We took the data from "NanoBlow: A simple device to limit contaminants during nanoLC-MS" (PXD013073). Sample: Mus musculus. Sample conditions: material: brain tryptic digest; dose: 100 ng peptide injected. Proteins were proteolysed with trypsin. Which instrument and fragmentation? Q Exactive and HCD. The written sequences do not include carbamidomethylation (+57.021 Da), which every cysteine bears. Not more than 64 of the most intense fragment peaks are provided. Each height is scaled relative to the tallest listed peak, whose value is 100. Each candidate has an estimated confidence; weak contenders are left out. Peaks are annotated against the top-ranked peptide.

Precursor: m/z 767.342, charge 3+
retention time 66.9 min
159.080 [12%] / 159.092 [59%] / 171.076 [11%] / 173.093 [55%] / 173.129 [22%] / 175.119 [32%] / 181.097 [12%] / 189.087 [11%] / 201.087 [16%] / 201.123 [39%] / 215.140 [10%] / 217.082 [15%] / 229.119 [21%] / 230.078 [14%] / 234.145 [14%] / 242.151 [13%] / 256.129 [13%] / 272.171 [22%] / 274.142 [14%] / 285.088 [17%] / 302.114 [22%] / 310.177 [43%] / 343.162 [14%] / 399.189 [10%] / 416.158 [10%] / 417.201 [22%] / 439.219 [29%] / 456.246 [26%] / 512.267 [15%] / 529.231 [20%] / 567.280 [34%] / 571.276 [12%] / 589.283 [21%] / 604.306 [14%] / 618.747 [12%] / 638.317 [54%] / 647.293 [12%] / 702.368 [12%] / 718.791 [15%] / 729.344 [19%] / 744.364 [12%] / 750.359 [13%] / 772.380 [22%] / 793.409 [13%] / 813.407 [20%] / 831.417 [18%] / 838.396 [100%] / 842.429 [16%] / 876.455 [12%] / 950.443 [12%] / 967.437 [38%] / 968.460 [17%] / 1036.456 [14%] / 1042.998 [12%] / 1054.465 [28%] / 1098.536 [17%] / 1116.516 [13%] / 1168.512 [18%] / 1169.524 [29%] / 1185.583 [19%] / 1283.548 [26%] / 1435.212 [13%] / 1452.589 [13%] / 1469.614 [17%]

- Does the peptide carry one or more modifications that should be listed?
  No, there is none to report.

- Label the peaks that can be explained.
    838.396 y7
  159.092 immonium W
  173.093 b2
  638.317 y5
  310.177 y2
  201.123 internal-SL
  967.437 y8
  567.280 y4
  439.219 y3
  1054.465 y9
  1283.548 y11
  456.246 b5-H2O
  173.129 internal-SL-CO
  417.201 internal-TSLD
  302.114 internal-WD
  589.283 b6
  229.119 internal-LD
  813.407 b8-H2O
  1168.512 y10
  831.417 b8
  1469.614 y12
  201.087 internal-EA
  217.082 internal-SE
  343.162 b4-H2O
  1036.456 y9-H2O
  274.142 b3
  230.078 internal-DN
  1452.589 y12-NH3
  256.129 b3-H2O
  571.276 b6-H2O
  702.368 b7
  189.087 internal-TS
  171.076 internal-TS-H2O
  416.158 internal-WDN

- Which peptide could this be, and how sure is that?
  TATSLDLEWDNSEAEAQEYK, 0.99

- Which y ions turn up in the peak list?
  y2, y3, y4, y5, y7, y8, y9, y10, y11 and y12.